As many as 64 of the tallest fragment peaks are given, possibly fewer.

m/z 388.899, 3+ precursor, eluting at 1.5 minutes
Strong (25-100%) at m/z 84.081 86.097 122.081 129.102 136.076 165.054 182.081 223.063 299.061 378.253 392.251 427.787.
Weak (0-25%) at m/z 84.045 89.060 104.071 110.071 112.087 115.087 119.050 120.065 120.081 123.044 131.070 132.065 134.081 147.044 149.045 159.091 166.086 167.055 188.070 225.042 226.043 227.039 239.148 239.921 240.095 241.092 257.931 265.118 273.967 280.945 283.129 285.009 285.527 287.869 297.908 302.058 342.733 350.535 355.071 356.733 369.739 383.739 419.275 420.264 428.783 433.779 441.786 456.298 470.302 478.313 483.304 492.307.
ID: RSRKLAAVTY
P(correct): 90%
Elemental formula: C51H89N17O14
Backbone bonds with an ion: 4 of 9
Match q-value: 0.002
Protein match: Septin-7 (SEPTIN7, Q16181)
Position in protein: 310-319
Organism: Homo sapiens
Precursor neutral mass: 1163.675 Da
Order taken from the database: R1-A6
What each peak is: 84.081 imm K-NH3 | 86.097 imm L/I | 112.087 imm R-NH3 | 136.076 imm Y | 182.081 y1+ | 265.118 y2-H2O+ | 283.129 y2+ | 356.733 b6++ | 383.739 b7-NH3++ | 392.251 b7++ | 441.786 b8++ | 483.304 b9-H2O++ | 492.307 b9++

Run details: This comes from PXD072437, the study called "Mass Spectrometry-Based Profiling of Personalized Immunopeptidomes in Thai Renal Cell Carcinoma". Sample from Homo sapiens. The sample: material: kidney tumour tissue; clinical group: renal cell carcinoma; extract: HLA class I immunopeptides (W6/32 immunoprecipitation); fraction: 1. Was there a digestion step? No, the peptides were measured without protease treatment. MS/MS acquired on Q Exactive HF.